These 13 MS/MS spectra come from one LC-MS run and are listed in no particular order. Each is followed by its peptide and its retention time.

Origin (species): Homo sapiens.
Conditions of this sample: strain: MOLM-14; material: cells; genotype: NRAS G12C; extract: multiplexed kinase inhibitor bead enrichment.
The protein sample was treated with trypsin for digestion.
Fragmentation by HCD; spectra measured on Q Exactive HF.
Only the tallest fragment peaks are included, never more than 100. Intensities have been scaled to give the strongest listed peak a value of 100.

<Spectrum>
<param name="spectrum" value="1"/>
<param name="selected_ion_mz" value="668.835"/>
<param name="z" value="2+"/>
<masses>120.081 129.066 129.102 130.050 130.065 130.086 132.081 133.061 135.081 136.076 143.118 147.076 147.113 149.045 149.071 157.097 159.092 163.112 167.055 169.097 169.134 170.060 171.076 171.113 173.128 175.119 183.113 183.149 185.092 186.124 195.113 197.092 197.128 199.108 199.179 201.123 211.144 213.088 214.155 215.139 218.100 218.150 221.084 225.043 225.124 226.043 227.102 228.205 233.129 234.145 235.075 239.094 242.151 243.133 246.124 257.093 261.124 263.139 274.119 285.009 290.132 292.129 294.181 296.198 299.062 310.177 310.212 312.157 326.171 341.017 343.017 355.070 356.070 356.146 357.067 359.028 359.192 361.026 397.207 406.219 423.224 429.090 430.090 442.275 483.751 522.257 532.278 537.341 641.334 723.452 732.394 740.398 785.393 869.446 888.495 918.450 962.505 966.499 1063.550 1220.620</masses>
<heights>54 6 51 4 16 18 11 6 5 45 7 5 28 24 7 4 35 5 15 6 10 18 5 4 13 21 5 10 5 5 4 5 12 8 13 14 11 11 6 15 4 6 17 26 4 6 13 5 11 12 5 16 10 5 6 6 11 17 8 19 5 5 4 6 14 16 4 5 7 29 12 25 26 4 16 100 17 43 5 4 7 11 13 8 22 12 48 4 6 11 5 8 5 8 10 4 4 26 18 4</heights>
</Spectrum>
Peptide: WSPPEVLMYSK, probability 99%
Fragment annotation:
129.102 → y(1)-H2O+
532.278 → y(9)++
136.076 → Imm-Y
159.092 → Imm-W
147.113 → y(1)+
966.499 → y(8)+
483.751 → y(8)++
1063.550 → y(9)+
130.086 → y(1)-NH3+
234.145 → y(2)+
740.398 → y(6)+
869.446 → y(7)+
274.119 → b(2)+
423.224 → internal PPEV
326.171 → internal PEV
641.334 → y(5)+
246.124 → a(2)+
397.207 → y(3)+
tR = 109.8 min

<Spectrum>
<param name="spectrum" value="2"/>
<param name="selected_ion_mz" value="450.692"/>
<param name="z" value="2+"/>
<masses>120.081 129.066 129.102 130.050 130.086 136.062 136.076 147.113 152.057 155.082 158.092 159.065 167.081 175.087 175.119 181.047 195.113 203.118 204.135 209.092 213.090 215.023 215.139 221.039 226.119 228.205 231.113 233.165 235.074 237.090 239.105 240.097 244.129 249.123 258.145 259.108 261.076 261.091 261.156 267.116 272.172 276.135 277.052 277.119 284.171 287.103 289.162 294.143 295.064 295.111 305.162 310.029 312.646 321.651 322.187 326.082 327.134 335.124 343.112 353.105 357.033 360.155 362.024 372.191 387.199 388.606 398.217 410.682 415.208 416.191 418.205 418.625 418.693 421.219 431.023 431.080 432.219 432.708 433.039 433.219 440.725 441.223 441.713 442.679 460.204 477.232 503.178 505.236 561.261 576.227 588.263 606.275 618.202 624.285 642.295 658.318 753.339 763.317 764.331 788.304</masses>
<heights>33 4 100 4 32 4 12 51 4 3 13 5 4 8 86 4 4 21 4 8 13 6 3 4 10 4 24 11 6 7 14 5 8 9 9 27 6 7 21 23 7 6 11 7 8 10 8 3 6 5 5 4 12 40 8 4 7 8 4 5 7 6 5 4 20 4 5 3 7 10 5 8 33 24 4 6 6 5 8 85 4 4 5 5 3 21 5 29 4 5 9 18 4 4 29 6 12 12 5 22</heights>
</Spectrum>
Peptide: M(+15.99)FESENK, probability 98%
Fragment annotation:
129.102 → y(1)-H2O+
147.113 → y(1)+
120.081 → Imm-F
418.693 → precursor-CH4SO++
130.086 → y(1)-NH3+
231.113 → b(2)-CH4SO+
267.116 → a(2)+
477.232 → y(4)+
261.156 → y(2)+
606.275 → y(5)+
753.339 → y(6)+
588.263 → y(5)-H2O+
244.129 → y(2)-NH3+
360.155 → b(3)-CH4SO+
295.111 → b(2)+
576.227 → b(5)-CH4SO+
372.191 → y(3)-H2O+
460.204 → y(4)-NH3+
tR = 11.0 min

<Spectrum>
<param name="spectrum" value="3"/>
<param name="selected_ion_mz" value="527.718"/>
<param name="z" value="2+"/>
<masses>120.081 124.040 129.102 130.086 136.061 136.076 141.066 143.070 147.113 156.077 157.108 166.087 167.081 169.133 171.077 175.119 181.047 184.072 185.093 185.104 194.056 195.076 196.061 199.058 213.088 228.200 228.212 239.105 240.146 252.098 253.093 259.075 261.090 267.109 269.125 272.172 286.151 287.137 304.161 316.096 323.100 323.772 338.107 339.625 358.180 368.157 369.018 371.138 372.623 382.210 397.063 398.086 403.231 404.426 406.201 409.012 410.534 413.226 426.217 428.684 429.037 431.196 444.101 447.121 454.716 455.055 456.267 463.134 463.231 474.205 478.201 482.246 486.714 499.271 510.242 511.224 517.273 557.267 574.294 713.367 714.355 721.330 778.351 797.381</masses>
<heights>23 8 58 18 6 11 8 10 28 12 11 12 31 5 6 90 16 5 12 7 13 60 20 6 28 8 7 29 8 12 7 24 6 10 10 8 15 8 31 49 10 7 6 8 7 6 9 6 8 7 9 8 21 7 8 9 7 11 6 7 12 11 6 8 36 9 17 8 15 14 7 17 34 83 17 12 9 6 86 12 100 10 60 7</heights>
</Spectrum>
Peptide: EM(+15.99)GM(+15.99)GNVER, probability 99%
Fragment annotation:
714.355 → y(7)-CH4SO+
175.119 → y(1)+
574.294 → y(5)+
778.351 → y(7)+
316.096 → b(3)-H2O+
304.161 → y(2)+
213.088 → b(2)-CH4SO+
259.075 → b(2)-H2O+
403.231 → y(3)+
286.151 → y(2)-H2O+
157.108 → y(1)-H2O+
721.330 → y(6)+
517.273 → y(4)+
463.134 → b(4)-H2O+
287.137 → y(2)-NH3+
557.267 → y(5)-NH3+
tR = 9.5 min

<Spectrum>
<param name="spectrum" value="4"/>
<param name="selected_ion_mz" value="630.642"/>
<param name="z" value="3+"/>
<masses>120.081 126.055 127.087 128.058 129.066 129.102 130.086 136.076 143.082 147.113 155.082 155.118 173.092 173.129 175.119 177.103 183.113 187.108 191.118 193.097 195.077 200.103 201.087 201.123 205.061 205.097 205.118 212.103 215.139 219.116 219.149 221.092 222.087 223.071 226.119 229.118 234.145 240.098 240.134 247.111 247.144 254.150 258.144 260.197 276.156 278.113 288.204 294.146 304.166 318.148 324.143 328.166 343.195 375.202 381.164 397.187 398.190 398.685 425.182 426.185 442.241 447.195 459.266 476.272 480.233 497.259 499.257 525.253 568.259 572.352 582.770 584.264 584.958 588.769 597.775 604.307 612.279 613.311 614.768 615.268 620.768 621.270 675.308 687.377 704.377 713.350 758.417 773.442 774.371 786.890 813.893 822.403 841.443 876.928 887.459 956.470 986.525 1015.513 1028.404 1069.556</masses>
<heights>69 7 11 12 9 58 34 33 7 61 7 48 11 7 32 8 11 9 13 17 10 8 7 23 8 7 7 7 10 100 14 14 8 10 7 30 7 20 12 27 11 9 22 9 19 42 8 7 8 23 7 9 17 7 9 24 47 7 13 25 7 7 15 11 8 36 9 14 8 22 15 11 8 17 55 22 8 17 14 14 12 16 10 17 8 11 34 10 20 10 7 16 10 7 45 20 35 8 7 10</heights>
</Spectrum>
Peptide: M(+15.99)VAFNNQIDHEVTVEK, probability 99%
Fragment annotation:
219.116 → a(2)+
120.081 → Imm-F
147.113 → y(1)+
129.102 → y(1)-H2O+
130.086 → y(1)-NH3+
247.111 → b(2)+
318.148 → b(3)+
258.144 → y(2)-H2O+
956.470 → y(8)+
276.156 → y(2)+
822.403 → y(14)++
476.272 → y(4)+
183.113 → b(2)-CH4SO+
713.350 → y(12)++
1069.556 → y(9)+
841.443 → y(7)+
786.890 → y(13)++
254.150 → b(3)-CH4SO+
704.377 → y(6)+
813.893 → y(14)-NH3++
tR = 71.0 min

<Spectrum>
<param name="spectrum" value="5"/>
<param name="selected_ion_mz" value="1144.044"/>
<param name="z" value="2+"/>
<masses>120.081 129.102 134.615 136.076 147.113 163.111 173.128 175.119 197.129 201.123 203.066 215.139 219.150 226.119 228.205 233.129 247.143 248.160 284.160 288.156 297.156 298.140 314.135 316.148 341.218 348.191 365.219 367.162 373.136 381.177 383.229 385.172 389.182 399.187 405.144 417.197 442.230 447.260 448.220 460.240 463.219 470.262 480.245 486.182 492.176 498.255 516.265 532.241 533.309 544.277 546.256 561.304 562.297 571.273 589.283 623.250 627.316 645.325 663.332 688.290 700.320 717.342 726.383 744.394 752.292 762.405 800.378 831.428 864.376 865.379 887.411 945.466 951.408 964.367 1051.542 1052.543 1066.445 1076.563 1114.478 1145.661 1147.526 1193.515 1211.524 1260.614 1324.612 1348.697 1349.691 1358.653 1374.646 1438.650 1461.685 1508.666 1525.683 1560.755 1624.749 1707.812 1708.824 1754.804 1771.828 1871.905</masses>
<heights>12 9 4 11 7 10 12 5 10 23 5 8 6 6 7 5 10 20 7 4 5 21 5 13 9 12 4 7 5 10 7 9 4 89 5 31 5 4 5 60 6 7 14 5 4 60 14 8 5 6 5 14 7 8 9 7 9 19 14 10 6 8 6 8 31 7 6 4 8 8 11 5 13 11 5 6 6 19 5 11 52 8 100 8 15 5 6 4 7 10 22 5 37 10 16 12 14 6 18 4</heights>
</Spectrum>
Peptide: DSITVFVSNLPYSM(+15.99)QEPDTK, probability 99%
Fragment annotation:
1211.524 → y(10)+
399.187 → b(4)-H2O+
498.255 → b(5)-H2O+
460.240 → y(4)+
1147.526 → y(10)-CH4SO+
1525.683 → y(13)+
752.292 → internal PYSM(+15.99)QE
417.197 → b(4)+
201.123 → internal SI
1461.685 → y(13)-CH4SO+
298.140 → b(3)-H2O+
248.160 → y(2)+
645.325 → b(6)-H2O+
1076.563 → b(10)+
1771.828 → y(15)+
1624.749 → y(14)+
1324.612 → y(11)+
1708.824 → y(15)-CH4SO+ 13C
663.332 → b(6)+
516.265 → b(5)+
951.408 → y(8)+
316.148 → b(3)+
348.191 → internal TVF
120.081 → Imm-F
1707.812 → y(15)-CH4SO+
173.128 → internal SI-CO
887.411 → y(8)-CH4SO+
136.076 → Imm-Y
197.129 → internal IT-H2O
1560.755 → y(14)-CH4SO+
1438.650 → y(12)+
247.143 → internal VF
589.283 → y(5)+
129.102 → y(1)-H2O+
744.394 → b(7)-H2O+
717.342 → y(6)+
865.379 → y(7)+ 13C
215.139 → internal IT
1193.515 → y(10)-H2O+
864.376 → y(7)+
1260.614 → y(11)-CH4SO+
571.273 → y(5)-H2O+
147.113 → y(1)+
1374.646 → y(12)-CH4SO+
762.405 → b(7)+
623.250 → internal PYSM(+15.99)Q
800.378 → y(7)-CH4SO+
219.150 → internal VF-CO
700.320 → y(6)-NH3+
1754.804 → y(15)-NH3+
442.230 → y(4)-H2O+
1508.666 → y(13)-NH3+
314.135 → internal PDT
1114.478 → y(9)+
448.220 → internal FVSN
203.066 → b(2)+
405.144 → internal M(+15.99)QE
945.466 → b(9)-H2O+
492.176 → internal SM(+15.99)QE
447.260 → internal TVFV
288.156 → a(3)+
831.428 → b(8)-H2O+
tR = 119.2 min

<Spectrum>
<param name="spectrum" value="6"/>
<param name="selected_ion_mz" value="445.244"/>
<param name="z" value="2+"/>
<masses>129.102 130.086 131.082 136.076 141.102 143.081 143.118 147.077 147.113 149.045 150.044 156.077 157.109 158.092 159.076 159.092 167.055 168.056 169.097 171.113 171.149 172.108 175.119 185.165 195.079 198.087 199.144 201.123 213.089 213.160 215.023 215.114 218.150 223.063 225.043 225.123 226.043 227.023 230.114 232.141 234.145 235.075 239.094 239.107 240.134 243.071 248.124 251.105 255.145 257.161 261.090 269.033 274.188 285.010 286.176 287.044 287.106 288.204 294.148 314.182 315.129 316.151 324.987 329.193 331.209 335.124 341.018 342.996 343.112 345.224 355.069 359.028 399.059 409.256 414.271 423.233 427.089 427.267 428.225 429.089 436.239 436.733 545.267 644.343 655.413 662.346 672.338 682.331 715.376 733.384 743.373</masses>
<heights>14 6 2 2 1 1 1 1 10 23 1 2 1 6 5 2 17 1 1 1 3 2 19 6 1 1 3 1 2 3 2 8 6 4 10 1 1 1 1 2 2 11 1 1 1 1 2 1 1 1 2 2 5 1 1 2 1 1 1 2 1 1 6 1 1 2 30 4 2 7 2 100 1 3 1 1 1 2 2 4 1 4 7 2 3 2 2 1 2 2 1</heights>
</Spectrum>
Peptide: RATTDLGR, probability 99%
Fragment annotation:
175.119 → y(1)+
215.114 → y(2)-NH3+
345.224 → y(3)+
545.267 → b(5)+
158.092 → y(1)-NH3+
436.733 → precursor-NH3++
733.384 → y(7)+
715.376 → b(7)+
232.141 → y(2)+
662.346 → y(6)+
329.193 → b(3)+
157.109 → y(1)-H2O+
436.239 → precursor-H2O++
tR = 11.0 min

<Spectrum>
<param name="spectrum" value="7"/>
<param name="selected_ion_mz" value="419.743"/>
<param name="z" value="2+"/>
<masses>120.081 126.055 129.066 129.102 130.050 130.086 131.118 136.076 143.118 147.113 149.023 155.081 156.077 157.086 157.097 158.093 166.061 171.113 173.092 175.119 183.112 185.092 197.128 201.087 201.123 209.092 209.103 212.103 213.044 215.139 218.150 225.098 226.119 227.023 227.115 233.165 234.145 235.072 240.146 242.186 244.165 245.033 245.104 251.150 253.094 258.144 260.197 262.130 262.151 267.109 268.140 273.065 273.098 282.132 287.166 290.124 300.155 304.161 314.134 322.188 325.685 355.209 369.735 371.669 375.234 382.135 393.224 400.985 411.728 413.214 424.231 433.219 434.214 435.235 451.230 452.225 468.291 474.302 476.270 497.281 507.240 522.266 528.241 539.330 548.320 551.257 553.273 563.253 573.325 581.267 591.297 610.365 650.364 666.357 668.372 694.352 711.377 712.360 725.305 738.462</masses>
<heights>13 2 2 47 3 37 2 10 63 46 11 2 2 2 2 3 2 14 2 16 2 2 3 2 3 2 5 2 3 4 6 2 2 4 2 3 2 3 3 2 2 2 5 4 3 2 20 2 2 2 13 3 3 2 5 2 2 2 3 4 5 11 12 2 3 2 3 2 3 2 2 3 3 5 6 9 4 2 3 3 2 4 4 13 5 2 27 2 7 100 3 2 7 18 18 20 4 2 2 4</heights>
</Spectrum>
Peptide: GLEAIHAK, probability 99%
Fragment annotation:
143.118 → a(2)+
129.102 → y(1)-H2O+
147.113 → y(1)+
130.086 → y(1)-NH3+
668.372 → y(6)+
171.113 → b(2)+
539.330 → y(5)+
355.209 → y(3)+
650.364 → y(6)-H2O+
451.230 → internal EAIH
218.150 → y(2)+
325.685 → y(6)-H2O++
322.188 → internal AIH
468.291 → y(4)+
201.123 → y(2)-NH3+
393.224 → internal AIHA
300.155 → b(3)+
tR = 23.9 min

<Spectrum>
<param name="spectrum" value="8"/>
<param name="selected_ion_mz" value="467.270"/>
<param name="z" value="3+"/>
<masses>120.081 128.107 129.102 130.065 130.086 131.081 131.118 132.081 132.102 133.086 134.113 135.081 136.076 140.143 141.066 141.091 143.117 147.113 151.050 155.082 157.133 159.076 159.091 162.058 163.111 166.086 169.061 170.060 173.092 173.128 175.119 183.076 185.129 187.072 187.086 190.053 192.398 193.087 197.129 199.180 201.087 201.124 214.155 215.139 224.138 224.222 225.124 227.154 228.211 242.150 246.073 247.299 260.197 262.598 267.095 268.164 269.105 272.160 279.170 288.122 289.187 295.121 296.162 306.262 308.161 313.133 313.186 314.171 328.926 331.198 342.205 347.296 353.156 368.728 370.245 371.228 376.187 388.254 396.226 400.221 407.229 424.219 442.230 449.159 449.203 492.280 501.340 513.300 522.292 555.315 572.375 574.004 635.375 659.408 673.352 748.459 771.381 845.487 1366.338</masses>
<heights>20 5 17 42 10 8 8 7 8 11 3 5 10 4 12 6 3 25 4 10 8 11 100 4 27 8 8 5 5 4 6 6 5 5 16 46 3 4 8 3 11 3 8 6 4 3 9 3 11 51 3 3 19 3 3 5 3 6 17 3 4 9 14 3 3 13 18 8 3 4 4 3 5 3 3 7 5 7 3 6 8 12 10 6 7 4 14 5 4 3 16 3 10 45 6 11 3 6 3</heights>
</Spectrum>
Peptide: EALQLWSALQLK, probability 99%
Fragment annotation:
159.091 → Imm-W
659.408 → y(6)+
147.113 → y(1)+
260.197 → y(2)+
313.186 → internal ALQ
129.102 → y(1)-H2O+
572.375 → y(5)+
296.162 → b(3)-H2O+
501.340 → y(4)+
424.219 → b(4)-H2O+
201.087 → b(2)+
130.086 → y(1)-NH3+
442.230 → b(4)+
314.171 → b(3)+
371.228 → y(3)-NH3+
388.254 → y(3)+
272.160 → internal SAL
845.487 → y(7)+
400.221 → internal SALQ
183.076 → b(2)-H2O+
173.092 → a(2)+
370.245 → y(3)-H2O+
555.315 → b(5)+
tR = 121.3 min

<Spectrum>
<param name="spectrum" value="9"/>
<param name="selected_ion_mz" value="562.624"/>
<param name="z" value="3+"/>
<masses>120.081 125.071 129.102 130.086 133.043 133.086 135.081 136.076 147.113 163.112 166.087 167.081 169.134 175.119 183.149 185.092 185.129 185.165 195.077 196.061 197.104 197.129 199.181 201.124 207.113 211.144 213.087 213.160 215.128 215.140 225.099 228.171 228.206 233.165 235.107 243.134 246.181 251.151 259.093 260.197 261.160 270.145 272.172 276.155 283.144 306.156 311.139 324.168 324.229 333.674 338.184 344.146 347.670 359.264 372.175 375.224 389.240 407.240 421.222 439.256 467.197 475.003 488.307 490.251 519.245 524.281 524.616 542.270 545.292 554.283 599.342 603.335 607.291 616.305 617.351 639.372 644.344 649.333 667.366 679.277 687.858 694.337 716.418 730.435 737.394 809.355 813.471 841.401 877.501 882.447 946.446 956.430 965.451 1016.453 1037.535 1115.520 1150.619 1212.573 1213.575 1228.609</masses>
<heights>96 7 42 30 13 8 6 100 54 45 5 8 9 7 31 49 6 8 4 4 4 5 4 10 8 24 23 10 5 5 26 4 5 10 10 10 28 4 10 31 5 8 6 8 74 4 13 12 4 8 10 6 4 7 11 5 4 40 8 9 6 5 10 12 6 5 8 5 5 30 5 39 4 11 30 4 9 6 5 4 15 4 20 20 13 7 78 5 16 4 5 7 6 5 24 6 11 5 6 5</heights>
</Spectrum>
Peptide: DPVSHIC(+57.02)FIEEIVK, probability 99%
Fragment annotation:
120.081 → Imm-F
147.113 → y(1)+
185.092 → a(2)+
129.102 → y(1)-H2O+
130.086 → y(1)-NH3+
617.351 → y(5)+
246.181 → y(2)+
1037.535 → y(8)+
213.087 → b(2)+
730.435 → y(6)+
877.501 → y(7)+
687.858 → y(11)++
133.043 → Imm-C(cam)
737.394 → y(12)++
324.168 → internal VSH
1150.619 → y(9)+
372.175 → internal IEE
488.307 → y(4)+
338.184 → internal SHI
644.344 → y(10)++
439.256 → y(7)++
524.616 → y(13)+++ 13C
421.222 → internal PVSH
809.355 → b(7)+
956.430 → b(8)+
359.264 → y(3)+
519.245 → internal FIEE
649.333 → b(6)+
599.342 → y(5)-H2O+
524.281 → y(13)+++
195.077 → b(2)-H2O+
306.156 → internal VSH-H2O
694.337 → internal PVSHIC(+57.02)
228.171 → y(2)-H2O+
tR = 116.4 min

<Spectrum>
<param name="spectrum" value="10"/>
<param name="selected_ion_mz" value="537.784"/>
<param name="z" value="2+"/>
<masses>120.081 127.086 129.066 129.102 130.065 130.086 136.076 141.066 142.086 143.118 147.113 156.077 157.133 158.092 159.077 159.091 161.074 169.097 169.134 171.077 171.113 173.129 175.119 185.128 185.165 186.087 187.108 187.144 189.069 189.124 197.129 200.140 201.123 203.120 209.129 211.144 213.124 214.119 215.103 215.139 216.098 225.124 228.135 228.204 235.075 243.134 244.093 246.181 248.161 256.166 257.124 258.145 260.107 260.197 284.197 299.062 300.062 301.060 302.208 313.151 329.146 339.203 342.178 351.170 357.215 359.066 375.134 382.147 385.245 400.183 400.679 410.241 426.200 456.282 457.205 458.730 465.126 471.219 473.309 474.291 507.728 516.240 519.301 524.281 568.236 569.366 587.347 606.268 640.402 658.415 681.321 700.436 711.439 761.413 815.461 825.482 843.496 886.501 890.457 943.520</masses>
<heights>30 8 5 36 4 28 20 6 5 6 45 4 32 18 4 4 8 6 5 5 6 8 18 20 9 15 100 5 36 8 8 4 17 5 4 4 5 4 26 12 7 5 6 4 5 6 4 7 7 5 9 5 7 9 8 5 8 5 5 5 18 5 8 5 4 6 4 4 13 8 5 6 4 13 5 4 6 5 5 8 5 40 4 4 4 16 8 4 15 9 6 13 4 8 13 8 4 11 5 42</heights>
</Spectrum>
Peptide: MGADLNNIVK, probability 99%
Fragment annotation:
147.113 → y(1)+
943.520 → y(9)+
129.102 → y(1)-H2O+
189.069 → b(2)+
130.086 → y(1)-NH3+
456.282 → y(4)-NH3+
700.436 → y(6)+
815.461 → y(7)+
886.501 → y(8)+
342.178 → internal LNN
161.074 → a(2)+
587.347 → y(5)+
260.107 → b(3)+
246.181 → y(2)+
473.309 → y(4)+
457.205 → internal DLNN
244.093 → internal GAD
375.134 → b(4)+
tR = 73.0 min

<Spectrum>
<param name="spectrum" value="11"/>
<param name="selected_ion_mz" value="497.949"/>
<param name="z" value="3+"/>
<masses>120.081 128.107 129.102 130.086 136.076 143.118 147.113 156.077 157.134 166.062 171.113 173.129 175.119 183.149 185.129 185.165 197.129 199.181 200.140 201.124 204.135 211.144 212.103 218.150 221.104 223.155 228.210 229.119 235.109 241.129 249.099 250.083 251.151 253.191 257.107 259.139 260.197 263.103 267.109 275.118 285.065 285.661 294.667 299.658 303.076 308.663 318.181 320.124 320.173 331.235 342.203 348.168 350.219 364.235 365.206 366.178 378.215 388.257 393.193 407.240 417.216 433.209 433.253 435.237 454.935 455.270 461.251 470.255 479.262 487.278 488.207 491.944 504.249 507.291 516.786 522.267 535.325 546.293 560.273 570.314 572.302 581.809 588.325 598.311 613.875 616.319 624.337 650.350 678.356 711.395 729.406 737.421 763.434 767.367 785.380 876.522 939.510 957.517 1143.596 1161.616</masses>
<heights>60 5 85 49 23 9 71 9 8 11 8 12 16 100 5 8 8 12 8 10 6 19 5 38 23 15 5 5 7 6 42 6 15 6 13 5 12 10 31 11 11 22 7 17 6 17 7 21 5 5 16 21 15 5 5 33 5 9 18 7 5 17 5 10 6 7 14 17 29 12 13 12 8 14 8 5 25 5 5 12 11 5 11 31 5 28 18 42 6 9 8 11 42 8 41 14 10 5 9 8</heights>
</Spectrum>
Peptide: EHVIHIIDFGLAK, probability 99%
Fragment annotation:
129.102 → y(1)-H2O+
147.113 → y(1)+
120.081 → Imm-F
130.086 → y(1)-NH3+
763.434 → y(7)+
650.350 → y(6)+
249.099 → b(2)-H2O+
218.150 → y(2)+
366.178 → b(3)+
598.311 → b(5)-H2O+
267.109 → b(2)+
479.262 → b(4)+
616.319 → b(5)+
535.325 → y(5)+
348.168 → b(3)-H2O+
320.124 → internal DFG
470.255 → b(8)-H2O++
308.663 → b(5)++
433.209 → internal IDFG
299.658 → b(5)-H2O++
342.203 → internal IID
251.151 → internal IH
350.219 → internal HVI
223.155 → internal IH-CO
507.291 → y(9)++
461.251 → b(4)-H2O+
876.522 → y(8)+
491.944 → precursor-H2O+++
487.278 → internal HVIH
572.302 → b(10)-H2O++
588.325 → a(5)+
201.124 → y(2)-NH3+
263.103 → internal DF
939.510 → b(8)-H2O+
143.118 → internal GL-CO
711.395 → b(6)-H2O+
388.257 → y(4)+
1143.596 → b(10)-H2O+
1161.616 → b(10)+
157.134 → internal LA-CO
200.140 → y(2)-H2O+
171.113 → internal GL
729.406 → b(6)+
318.181 → internal FGL
455.270 → y(12)+++ 13C
235.109 → internal DF-CO
454.935 → y(12)+++
365.206 → b(6)++
957.517 → b(8)+
229.119 → internal ID
364.235 → internal IHI
185.129 → internal LA
331.235 → y(3)+
tR = 96.8 min

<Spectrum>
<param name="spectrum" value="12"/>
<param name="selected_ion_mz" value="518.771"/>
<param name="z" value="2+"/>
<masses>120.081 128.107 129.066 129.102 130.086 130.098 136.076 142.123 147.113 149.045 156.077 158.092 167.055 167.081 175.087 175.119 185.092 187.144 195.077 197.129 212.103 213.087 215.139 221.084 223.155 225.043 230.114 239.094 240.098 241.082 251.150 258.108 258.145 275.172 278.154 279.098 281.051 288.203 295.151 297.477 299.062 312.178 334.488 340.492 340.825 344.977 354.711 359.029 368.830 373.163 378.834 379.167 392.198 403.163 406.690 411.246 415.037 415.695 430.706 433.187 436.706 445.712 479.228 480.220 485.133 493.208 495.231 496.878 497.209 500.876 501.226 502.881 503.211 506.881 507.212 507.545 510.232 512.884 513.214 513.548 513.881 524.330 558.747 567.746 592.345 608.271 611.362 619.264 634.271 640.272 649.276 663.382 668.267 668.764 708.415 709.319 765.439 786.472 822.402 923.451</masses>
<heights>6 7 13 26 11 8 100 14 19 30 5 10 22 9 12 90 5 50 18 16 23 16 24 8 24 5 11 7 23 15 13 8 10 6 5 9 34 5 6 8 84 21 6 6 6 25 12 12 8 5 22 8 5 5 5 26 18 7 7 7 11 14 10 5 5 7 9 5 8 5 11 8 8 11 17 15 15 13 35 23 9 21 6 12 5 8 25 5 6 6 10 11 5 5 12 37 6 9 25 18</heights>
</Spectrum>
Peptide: ITITESNMK, probability 99%
Fragment annotation:
187.144 → a(2)+
709.319 → y(6)+
129.102 → y(1)-H2O+
822.402 → y(7)+
215.139 → b(2)+
147.113 → y(1)+
923.451 → y(8)+
197.129 → b(2)-H2O+
130.086 → y(1)-NH3+
479.228 → y(4)+
608.271 → y(5)+
392.198 → y(3)+
278.154 → y(2)+
tR = 47.9 min

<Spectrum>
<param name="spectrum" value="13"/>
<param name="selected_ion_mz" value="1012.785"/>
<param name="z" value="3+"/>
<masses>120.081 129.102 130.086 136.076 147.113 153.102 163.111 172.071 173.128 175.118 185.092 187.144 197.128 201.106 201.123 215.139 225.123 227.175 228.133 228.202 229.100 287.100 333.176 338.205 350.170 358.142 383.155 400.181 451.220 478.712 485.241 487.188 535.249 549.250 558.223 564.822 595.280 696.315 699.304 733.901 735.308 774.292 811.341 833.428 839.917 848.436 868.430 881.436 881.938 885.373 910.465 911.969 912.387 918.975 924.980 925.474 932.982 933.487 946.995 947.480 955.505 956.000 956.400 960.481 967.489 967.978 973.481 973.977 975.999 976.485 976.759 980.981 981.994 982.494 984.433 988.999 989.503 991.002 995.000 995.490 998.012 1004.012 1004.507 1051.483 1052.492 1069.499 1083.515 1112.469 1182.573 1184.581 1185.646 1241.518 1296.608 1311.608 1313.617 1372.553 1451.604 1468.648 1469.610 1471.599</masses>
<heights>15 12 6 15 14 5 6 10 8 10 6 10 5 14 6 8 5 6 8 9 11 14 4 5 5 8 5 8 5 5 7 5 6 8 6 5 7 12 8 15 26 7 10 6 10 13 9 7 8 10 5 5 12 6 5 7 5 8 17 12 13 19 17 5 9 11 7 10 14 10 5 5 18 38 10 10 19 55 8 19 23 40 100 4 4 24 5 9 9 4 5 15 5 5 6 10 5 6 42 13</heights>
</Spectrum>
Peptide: VPNDC(+57.02)LGEALINGDVPMEEATDFSEADK, probability 99%
Fragment annotation:
1469.610 → y(13)+
735.308 → y(13)++
1069.499 → b(10)+
956.400 → b(9)+
120.081 → Imm-F
1241.518 → y(11)+
287.100 → internal NGD
147.113 → y(1)+
696.315 → y(6)+
129.102 → y(1)-H2O+
912.387 → y(8)+
885.373 → b(8)+
984.433 → y(18)++
811.341 → y(7)+
1372.553 → y(12)+
1182.573 → b(11)+
1112.469 → y(10)+
400.181 → internal INGD
549.250 → y(5)+
358.142 → internal PME
699.304 → b(6)+
130.086 → y(1)-NH3+
1468.648 → b(14)+
558.223 → internal PMEEA
1296.608 → b(12)+
197.128 → b(2)+
1451.604 → y(13)-H2O+
1052.492 → b(10)-NH3+
1051.483 → b(10)-H2O+
333.176 → y(3)+
tR = 122.0 min